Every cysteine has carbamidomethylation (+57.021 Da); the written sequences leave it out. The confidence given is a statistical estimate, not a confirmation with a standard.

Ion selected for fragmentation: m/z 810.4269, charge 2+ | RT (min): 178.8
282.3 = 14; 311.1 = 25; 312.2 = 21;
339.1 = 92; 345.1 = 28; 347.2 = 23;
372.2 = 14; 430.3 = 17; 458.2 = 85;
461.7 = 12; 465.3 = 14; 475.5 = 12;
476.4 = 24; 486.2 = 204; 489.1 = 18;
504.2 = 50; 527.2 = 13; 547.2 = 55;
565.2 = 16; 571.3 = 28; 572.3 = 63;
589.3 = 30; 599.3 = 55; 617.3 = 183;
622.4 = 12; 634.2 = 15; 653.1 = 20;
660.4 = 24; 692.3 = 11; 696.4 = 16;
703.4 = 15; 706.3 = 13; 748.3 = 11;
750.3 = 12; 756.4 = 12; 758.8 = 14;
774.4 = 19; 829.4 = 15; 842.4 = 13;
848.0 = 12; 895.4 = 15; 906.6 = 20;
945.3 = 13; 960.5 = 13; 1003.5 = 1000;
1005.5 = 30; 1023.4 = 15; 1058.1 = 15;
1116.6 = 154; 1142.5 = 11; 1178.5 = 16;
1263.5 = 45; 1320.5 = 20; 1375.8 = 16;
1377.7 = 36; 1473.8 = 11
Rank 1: ELGGFIPDMLSDVVK
Match probability: 99%
Calculated monoisotopic mass: 1618.8276 Da | Cleavages seen: 10 of 14 | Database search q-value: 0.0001 | Observed mass: 1618.839 Da | Residues the ladder does not order: E1-L2, S11-D12, V13-K15
Peak assignments: 345.1 is y3, 547.2 is y5, 660.4 is y6, 906.6 is y8, 1003.5 is y9, 1116.6 is y10, 1263.5 is y11, 1320.5 is y12, 1377.7 is y13, 504.2 is b5, 617.3 is b6, 829.4 is b8, 339.1 is b4-18, 486.2 is b5-18, 599.3 is b6-18, 589.3 is a6

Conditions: Derived from Leishmania donovani. The protein sample was treated with trypsin for digestion. The data come from LTQ Orbitrap Velos. Expect fragment mass errors of up to 0.5 m/z.